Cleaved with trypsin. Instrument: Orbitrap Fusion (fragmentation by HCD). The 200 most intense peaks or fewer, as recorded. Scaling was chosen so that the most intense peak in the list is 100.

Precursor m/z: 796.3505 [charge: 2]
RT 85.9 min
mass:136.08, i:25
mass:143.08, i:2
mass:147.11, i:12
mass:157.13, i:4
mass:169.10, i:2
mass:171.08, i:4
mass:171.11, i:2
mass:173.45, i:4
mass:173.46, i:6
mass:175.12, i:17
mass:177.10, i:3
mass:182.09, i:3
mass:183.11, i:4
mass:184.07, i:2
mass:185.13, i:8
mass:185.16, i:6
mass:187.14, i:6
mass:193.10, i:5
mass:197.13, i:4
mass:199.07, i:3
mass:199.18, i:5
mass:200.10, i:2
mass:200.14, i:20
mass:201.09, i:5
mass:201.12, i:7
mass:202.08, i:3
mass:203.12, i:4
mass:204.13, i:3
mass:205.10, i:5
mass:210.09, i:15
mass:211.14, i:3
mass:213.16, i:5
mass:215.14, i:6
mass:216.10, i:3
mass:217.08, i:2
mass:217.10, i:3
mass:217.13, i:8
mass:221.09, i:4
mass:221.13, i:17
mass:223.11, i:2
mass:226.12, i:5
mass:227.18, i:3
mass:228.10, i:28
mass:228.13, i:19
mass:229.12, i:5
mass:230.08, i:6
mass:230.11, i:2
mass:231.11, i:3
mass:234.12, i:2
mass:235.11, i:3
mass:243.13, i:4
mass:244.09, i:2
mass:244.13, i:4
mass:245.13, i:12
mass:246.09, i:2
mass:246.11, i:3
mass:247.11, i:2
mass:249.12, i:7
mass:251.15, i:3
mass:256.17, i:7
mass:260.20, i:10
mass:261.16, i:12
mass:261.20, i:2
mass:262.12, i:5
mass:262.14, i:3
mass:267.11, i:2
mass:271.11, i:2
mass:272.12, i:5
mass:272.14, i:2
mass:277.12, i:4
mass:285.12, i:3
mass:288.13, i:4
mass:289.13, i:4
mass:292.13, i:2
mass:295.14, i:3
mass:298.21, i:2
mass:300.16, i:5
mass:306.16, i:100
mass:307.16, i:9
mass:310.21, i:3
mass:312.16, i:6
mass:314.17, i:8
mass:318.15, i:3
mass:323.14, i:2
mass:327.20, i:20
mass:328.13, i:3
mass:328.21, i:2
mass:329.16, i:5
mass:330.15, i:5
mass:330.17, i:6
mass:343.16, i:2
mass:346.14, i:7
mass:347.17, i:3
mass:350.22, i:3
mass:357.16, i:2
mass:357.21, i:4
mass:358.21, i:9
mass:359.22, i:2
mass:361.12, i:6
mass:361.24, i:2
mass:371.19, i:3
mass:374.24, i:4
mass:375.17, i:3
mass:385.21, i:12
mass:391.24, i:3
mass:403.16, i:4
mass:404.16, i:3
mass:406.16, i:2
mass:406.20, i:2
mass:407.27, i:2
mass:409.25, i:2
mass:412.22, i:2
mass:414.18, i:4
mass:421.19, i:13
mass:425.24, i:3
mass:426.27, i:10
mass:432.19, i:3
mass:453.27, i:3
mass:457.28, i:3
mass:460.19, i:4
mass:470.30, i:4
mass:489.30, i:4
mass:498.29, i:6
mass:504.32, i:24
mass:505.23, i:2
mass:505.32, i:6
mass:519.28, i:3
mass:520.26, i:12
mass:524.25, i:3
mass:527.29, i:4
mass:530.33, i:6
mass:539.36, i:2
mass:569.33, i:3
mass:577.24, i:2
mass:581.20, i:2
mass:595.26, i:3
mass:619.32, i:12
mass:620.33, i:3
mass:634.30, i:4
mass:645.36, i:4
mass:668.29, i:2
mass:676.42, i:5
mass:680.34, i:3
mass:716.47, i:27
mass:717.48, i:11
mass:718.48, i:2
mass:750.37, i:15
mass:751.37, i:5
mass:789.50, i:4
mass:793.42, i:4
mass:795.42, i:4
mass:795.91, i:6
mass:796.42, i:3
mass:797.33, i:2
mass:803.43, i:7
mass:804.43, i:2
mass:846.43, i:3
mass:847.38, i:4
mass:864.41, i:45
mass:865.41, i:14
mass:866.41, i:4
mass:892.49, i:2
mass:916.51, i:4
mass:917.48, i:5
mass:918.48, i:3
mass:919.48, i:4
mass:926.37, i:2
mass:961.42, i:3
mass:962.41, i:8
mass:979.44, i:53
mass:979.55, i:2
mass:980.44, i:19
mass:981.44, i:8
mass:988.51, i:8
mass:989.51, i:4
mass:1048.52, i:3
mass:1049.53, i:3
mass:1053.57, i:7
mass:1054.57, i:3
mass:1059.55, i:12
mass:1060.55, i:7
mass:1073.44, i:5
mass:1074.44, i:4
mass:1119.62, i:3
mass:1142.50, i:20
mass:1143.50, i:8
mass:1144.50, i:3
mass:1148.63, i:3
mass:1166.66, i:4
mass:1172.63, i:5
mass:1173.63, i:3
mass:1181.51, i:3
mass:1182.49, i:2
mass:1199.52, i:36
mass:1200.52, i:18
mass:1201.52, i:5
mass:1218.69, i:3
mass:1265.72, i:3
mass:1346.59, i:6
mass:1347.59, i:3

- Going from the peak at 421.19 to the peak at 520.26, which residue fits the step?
  The gap is 99.07, which matches valine (V), residue mass 99.07.

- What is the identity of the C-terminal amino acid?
  Arginine [R].

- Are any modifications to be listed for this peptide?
  Yes, the peptide bears deamidation on N7.

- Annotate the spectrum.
  175.12 is y_1 +R | 306.16 is y_2 +M | 421.19 is y_3 +D | 520.26 is y_4 +V | 619.32 is y_5 +V | 750.37 is y_6 +M | 864.41 is y_7 +N | 979.44 is y_8 +N[Deamidated] | 1142.50 is y_9 +Y | 1199.52 is y_10 +G | 1346.59 is y_11 +F | 246.11 is b_3 +GST | 289.13 is y_2-NH3 | 847.38 is y_7-NH3 | 961.42 is y_8-H2O | 962.41 is y_8-NH3 | 1181.51 is y_10-H2O | 1182.49 is y_10-NH3 | 228.10 is b_3-H2O | 375.17 is b_4-H2O | 432.19 is b_5-H2O | 595.26 is b_6-H2O | 177.10 is FG-CO internal | 193.10 is GY-CO internal | 202.08 is N[Deamidated]N-CO internal | 205.10 is FG internal | 221.09 is GY internal | 221.13 is TF-CO internal | 230.08 is N[Deamidated]N internal | 231.11 is MV internal | 246.09 is NM internal | 249.12 is TF internal | 314.17 is VVD internal | 361.12 is N[Deamidated]NM internal | 460.19 is N[Deamidated]NMV internal | 136.08 is imm Y | 307.16 is y_2 isotope | 620.33 is y_5 isotope | 751.37 is y_6 isotope | 865.41 is y_7 isotope | 866.41 is y_7 2nd isotope | 980.44 is y_8 isotope | 981.44 is y_8 2nd isotope | 1143.50 is y_9 isotope | 1144.50 is y_9 2nd isotope | 1200.52 is y_10 isotope | 1201.52 is y_10 2nd isotope | 1347.59 is y_11 isotope

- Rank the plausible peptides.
  GSTFGYN[Deamidated]NMVVDMR - 0.99

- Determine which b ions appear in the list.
  b3.